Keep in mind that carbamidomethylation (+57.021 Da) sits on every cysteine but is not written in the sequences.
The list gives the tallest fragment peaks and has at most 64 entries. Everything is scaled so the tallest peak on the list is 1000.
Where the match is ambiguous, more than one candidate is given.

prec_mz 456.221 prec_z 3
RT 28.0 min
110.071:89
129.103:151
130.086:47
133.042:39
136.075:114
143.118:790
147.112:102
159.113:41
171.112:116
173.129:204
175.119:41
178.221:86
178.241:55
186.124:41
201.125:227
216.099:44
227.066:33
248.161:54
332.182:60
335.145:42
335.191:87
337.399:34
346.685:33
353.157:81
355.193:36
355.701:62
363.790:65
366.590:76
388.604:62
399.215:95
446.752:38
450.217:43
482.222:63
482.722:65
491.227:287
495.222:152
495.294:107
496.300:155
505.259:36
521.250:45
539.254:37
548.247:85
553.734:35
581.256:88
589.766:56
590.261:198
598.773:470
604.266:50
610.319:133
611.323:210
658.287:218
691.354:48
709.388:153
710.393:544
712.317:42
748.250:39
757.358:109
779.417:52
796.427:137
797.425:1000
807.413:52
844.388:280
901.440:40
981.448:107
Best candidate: GLTNHSVYCSTK [high]
PTMs: only the fixed ones; Calculated monoisotopic mass: 1365.6347 Da; Intensity explained: 48%; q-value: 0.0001; Order not fixed by the main ion series: G1-L2
What each peak is: {"147.112": "y1", "248.161": "y2", "335.191": "y3", "495.222": "y4", "658.287": "y5", "757.358": "y6", "844.388": "y7", "981.448": "y8", "491.227": "y8(2+)", "548.247": "y9(2+)", "598.773": "y10(2+)", "171.112": "b2", "129.103": "y1-H2O", "130.086": "y1-NH3", "482.222": "y8-H2O(2+)", "589.766": "y10-H2O(2+)", "590.261": "y10-NH3(2+)", "691.354": "b7-H2O", "143.118": "a2", "450.217": "precursor-H2O(3+)", "216.099": "TN internal", "335.145": "TNH-H2O internal", "353.157": "TNH internal", "110.071": "immonium H", "133.042": "immonium C(cam)", "136.075": "immonium Y", "482.722": "y8-H2O(2+)+i"}

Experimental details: Cleavage enzyme: trypsin. Setup: Orbitrap Fusion Lumos, HCD.